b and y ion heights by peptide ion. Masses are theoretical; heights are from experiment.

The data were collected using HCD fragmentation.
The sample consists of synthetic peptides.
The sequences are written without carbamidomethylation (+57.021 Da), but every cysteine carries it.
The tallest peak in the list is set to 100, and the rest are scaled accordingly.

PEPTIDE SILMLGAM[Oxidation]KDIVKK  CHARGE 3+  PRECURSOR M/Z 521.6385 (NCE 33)
147.113 = 26 y1
201.123 = 60 b2
275.208 = 16 y2
314.207 = 12 b3
374.276 = 5 y3
439.262 = 3 y7^2+
445.248 = 1 b4
474.781 = 4 y8^2+
481.264 = 1 b9^2+
487.360 = 5 y4
503.292 = 26 y9^2+
559.834 = 43 y10^2+
595.320 = 2 b11^2+
602.387 = 3 y5
625.354 = 46 y11^2+
681.896 = 100 y12^2+
730.482 = 3 y6
738.438 = 1 y13^2+
948.555 = 2 y8
1005.576 = 13 y9
1118.660 = 7 y10

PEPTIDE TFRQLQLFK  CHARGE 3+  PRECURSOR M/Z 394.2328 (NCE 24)
147.113 = 25 y1
203.116 = 5 b3^2+
204.136 = 2 y3^2+
249.123 = 7 b2
267.145 = 9 b4^2+
294.181 = 32 y2
323.687 = 5 b5^2+
387.716 = 6 b6^2+
405.224 = 6 b3
407.265 = 33 y3
466.787 = 72 y7^2+
533.283 = 21 b4
535.324 = 20 y4
540.322 = 100 y8^2+
646.367 = 16 b5
648.408 = 4 y5
774.426 = 7 b6
776.466 = 1 y6
887.510 = 3 b7

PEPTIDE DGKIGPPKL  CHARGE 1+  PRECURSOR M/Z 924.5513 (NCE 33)
260.197 = 5 y2
301.151 = 5 b3
357.250 = 20 y3
414.235 = 6 b4
454.302 = 100 y4
471.256 = 8 b5
511.324 = 78 y5
568.309 = 8 b6
624.408 = 21 y6
665.362 = 2 b7
752.503 = 4 y7
793.457 = 12 b8
809.524 = 16 y8

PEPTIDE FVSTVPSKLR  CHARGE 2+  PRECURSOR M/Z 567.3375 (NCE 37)
175.119 = 19 y1
247.144 = 22 b2
288.203 = 3 y2
300.695 = 8 y5^2+
334.176 = 2 b3
416.298 = 2 y3
435.224 = 1 b4
444.269 = 3 y8^2+
503.330 = 4 y4
600.383 = 86 y5
699.451 = 14 y6
800.499 = 16 y7
887.531 = 100 y8
986.599 = 5 y9

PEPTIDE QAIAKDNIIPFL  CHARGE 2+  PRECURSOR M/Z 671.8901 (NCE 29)
200.103 = 4 b2
279.170 = 10 y2
313.187 = 4 b3
376.223 = 100 y3
384.224 = 2 b4
427.740 = 2 b8^2+
484.282 = 1 b9^2+
489.307 = 4 y4
532.809 = 2 b10^2+
854.473 = 7 b8
967.557 = 25 b9
1030.593 = 2 y9
1143.677 = 2 y10

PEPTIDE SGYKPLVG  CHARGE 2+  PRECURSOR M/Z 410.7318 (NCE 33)
145.061 = 30 b2
175.108 = 22 y2
288.192 = 2 y3
308.124 = 9 b3
385.245 = 26 y4
436.219 = 13 b4
513.340 = 12 y5
533.272 = 26 b5
646.356 = 100 b6
733.424 = 3 y7
745.424 = 2 b7

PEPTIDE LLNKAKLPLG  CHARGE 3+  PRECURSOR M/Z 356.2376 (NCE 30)
189.123 = 31 y2
227.175 = 73 b2
286.176 = 100 y3
334.726 = 21 b6^2+
341.218 = 16 b3
363.747 = 19 y7^2+
391.268 = 97 b7^2+
399.260 = 15 y4
420.769 = 29 y8^2+
439.795 = 32 b8^2+
469.313 = 13 b4
477.311 = 11 y9^2+
527.355 = 16 y5
540.350 = 19 b5
598.392 = 44 y6
668.445 = 76 b6
726.487 = 21 y7
781.529 = 16 b7

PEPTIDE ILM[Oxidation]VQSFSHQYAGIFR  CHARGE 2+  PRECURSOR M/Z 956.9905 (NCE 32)
175.119 = 25 y1
227.175 = 29 b2
322.187 = 13 y2
374.211 = 58 b3
473.279 = 12 b4
492.293 = 18 y4
496.259 = 6 y8^2+
563.330 = 21 y5
601.338 = 8 b5
720.855 = 13 y12^2+
726.393 = 34 y6
770.389 = 24 y13^2+
843.906 = 20 y14^2+
854.452 = 40 y7
900.448 = 15 y15^2+
991.511 = 46 y8
1059.529 = 6 b9
1078.543 = 56 y9
1187.588 = 5 b10
1225.611 = 45 y10
1312.643 = 100 y11
1440.702 = 66 y12
1539.770 = 31 y13

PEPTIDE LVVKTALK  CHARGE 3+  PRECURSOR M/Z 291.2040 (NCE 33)
147.113 = 86 y1
213.160 = 11 b2
260.197 = 66 y2
280.692 = 5 y5^2+
330.226 = 6 y6^2+
331.234 = 50 y3
432.282 = 100 y4
560.377 = 71 y5
612.408 = 1 b6
659.445 = 21 y6

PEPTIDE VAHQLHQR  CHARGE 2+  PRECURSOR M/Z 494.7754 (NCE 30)
171.113 = 2 b2
175.119 = 12 y1
303.178 = 7 y2
308.172 = 19 b3
409.723 = 100 y6^2+
436.230 = 7 b4
440.236 = 20 y3
445.241 = 38 y7^2+
549.314 = 3 b5
553.320 = 28 y4
681.379 = 47 y5
818.438 = 13 y6

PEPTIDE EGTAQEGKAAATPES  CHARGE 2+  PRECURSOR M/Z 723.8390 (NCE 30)
187.071 = 1 b2
235.092 = 4 y2
288.119 = 5 b3
332.145 = 100 y3
359.156 = 2 b4
433.193 = 12 y4
487.215 = 3 b5
558.270 = 2 b12^2+
606.796 = 1 b13^2+
616.257 = 4 b6
673.279 = 1 b7
801.374 = 2 b8
831.421 = 6 y9
872.411 = 4 b9
943.448 = 5 b10
960.463 = 5 y10
1014.485 = 6 b11
1088.522 = 3 y11
1115.533 = 19 b12
1159.559 = 2 y12

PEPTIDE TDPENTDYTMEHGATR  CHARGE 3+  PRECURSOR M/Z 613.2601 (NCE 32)
175.119 = 17 y1
217.082 = 56 b2
271.146 = 37 y5^2+
276.167 = 10 y2
335.667 = 7 y6^2+
347.204 = 10 y3
401.187 = 15 y7^2+
404.225 = 81 y4
451.711 = 24 y8^2+
533.243 = 56 y9^2+
557.220 = 34 b5
590.756 = 37 y10^2+
641.280 = 54 y11^2+
670.327 = 59 y6
698.302 = 100 y12^2+
762.823 = 63 y13^2+
801.367 = 51 y7
811.349 = 85 y14^2+
902.415 = 63 y8
1065.478 = 37 y9
1180.505 = 29 y10
1281.553 = 10 y11
1395.596 = 10 y12

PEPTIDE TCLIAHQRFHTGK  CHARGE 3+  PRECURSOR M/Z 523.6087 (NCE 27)
147.113 = 3 y1
204.134 = 2 y2
262.086 = 24 b2
305.182 = 4 y3
375.170 = 8 b3
437.238 = 2 y7^2+
488.254 = 3 b4
505.768 = 8 y8^2+
541.286 = 21 y9^2+
597.828 = 41 y10^2+
632.822 = 2 b10^2+
654.370 = 100 y11^2+
711.857 = 3 b12^2+
734.385 = 17 y12^2+
873.469 = 1 y7

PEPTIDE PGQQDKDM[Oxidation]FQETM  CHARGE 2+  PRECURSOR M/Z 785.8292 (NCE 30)
150.058 = 74 y1
155.081 = 7 b2
251.106 = 100 y2
283.140 = 20 b3
380.149 = 11 y3
458.695 = 4 b8^2+
508.207 = 8 y4
523.220 = 7 y8^2+
532.229 = 10 b9^2+
580.734 = 3 y9^2+
596.259 = 32 b10^2+
660.780 = 22 b11^2+
711.304 = 11 b12^2+
916.383 = 62 b8
1045.433 = 11 y8
1063.451 = 75 b9
1191.510 = 35 b10
1320.552 = 25 b11